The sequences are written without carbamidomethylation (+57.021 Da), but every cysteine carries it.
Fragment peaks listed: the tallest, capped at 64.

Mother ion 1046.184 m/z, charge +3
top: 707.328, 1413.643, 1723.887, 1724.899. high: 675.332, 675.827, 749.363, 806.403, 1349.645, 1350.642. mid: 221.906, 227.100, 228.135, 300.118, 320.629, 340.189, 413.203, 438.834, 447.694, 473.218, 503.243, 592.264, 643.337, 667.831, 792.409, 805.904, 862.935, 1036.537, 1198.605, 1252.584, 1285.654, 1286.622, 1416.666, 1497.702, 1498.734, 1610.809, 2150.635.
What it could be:
- YPELPAREELPSDLLPPTSSPM[+15.9949]PSPM[+15.9949]PR (0.60)
Assigned peaks:
227.100	PE internal
300.118	PSD internal
413.203	LPSD internal
503.243	b4+
675.332	y13-CH4SO++
675.827	y13-CH4SO++ iso1
707.328	y13++
749.363	b13++
805.904	b14++
806.403	b14++ iso1
1198.605	b10+
1349.645	y13-CH4SO+
1350.642	b25-H2O++
1413.643	y13+
1497.702	b13+
1610.809	b14+
1723.887	b15+
1724.899	b15+ iso1

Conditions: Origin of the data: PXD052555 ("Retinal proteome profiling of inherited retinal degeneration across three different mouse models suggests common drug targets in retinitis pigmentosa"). organism=Mus musculus. Sample conditions: material: retina; genotype: Pde6b rd10 homozygous; health: retinitis pigmentosa model; time: postnatal day 38; setting: dark rearing to postnatal day 28, then cyclic light rearing for 9 days; sex: male. The peptides result from digestion with trypsin. The spectra come from Q Exactive, and fragmentation was by HCD.